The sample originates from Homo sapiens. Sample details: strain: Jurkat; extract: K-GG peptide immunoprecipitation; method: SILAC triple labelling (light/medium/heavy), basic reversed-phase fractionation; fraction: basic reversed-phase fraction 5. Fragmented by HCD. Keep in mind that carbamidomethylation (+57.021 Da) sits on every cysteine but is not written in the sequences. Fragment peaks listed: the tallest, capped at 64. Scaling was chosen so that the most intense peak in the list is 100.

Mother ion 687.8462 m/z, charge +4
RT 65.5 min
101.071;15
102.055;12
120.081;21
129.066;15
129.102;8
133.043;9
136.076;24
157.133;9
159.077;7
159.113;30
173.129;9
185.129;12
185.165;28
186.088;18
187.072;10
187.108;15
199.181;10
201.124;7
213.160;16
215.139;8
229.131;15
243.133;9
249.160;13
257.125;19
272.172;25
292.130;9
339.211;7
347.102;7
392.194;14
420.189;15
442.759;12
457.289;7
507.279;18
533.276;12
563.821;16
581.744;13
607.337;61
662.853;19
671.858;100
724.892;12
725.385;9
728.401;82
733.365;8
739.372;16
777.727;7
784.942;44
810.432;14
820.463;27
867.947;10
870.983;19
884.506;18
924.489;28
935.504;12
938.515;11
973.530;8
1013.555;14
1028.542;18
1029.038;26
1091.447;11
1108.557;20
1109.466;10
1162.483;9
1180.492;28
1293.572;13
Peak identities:
y8^2: 442.759
y9: 1013.555
y9^2: 507.279
y10^2: 563.821
y11^2: 607.337
y12^2: 671.858
y13^2: 728.401
y14^2: 784.942
y15^2: 820.463
y16^2: 870.983
y17^2: 935.504
y19^2: 1028.542
y20^2: 1108.557
y20^3: 739.372
b2: 129.066
b3: 186.088
b4: 257.125
b5: 420.189
b6: 533.276
b11: 1109.466
b12: 1180.492
b13: 1293.572
y12-H2O^2: 662.853
b11-H2O: 1091.447
b12-H2O: 1162.483
a2: 101.071
int. AL-CO: 157.133
int. SI-CO: 173.129
int. AL: 185.129
int. SI: 201.124
int. IE-CO: 215.139
int. IE: 243.133
E immonium: 102.055
C(cam) immonium: 133.043
Y immonium: 136.076
y19^2+i: 1029.038
Putative peptide: GAGAYICGEETALIESIEGKQ(deam)GKPRL
Probability correct: 0.90
Precursor error: -8.8 ppm; Cleavages seen: 16 of 25; Stretches of unproven order: G1-A2, G8-E9, G19-L26